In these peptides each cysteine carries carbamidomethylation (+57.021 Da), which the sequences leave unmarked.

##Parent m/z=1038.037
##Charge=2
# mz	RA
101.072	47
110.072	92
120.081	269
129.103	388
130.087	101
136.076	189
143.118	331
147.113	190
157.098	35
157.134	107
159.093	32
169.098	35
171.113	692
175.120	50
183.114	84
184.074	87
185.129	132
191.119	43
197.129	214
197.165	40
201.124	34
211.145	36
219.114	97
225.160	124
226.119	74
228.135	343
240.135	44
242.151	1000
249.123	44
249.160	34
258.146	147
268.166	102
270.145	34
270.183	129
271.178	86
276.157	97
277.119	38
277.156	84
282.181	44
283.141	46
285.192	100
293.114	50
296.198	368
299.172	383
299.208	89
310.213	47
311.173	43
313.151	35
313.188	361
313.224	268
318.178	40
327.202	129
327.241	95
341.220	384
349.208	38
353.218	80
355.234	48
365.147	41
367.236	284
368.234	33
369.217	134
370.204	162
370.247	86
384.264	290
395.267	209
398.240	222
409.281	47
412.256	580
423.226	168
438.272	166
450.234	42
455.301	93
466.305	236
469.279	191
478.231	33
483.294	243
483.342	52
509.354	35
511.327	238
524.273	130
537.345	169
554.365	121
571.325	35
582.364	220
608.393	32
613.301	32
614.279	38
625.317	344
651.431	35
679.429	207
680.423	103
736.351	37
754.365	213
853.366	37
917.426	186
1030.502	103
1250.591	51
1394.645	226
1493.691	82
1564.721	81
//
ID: AVALGVAVGSGYLYETTFEK
Conf.: very high
Close rivals: none
PTMs: none; Chemical formula: C96H147N21O30; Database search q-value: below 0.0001; Taxon: Neurospora crassa
Fragment annotation: Imm-F at 120.081, y1-H2O at 129.103, y1-NH3 at 130.087, Imm-Y at 136.076, a2 at 143.118, y1 at 147.113, b2 at 171.113, int. GVA at 228.135, b3 at 242.151, y2-H2O at 258.146, int. LGV at 270.183, y2 at 276.157, int. GVAV at 327.202, a4 at 327.241, int. VALG at 341.220, b4 at 355.234, int. GSGY at 365.147, a5 at 384.264, b5 at 412.256, y3 at 423.226, b6 at 511.327, y4 at 524.273, a7 at 554.365, b7 at 582.364, y5 at 625.317, y6-H2O at 736.351, y6 at 754.365, y7 at 917.426, y8 at 1030.502, y10 at 1250.591, y12 at 1394.645, y13 at 1493.691

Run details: organism=Neurospora crassa. Peptides were generated by digestion with trypsin. The instrument in this experiment was Q Exactive.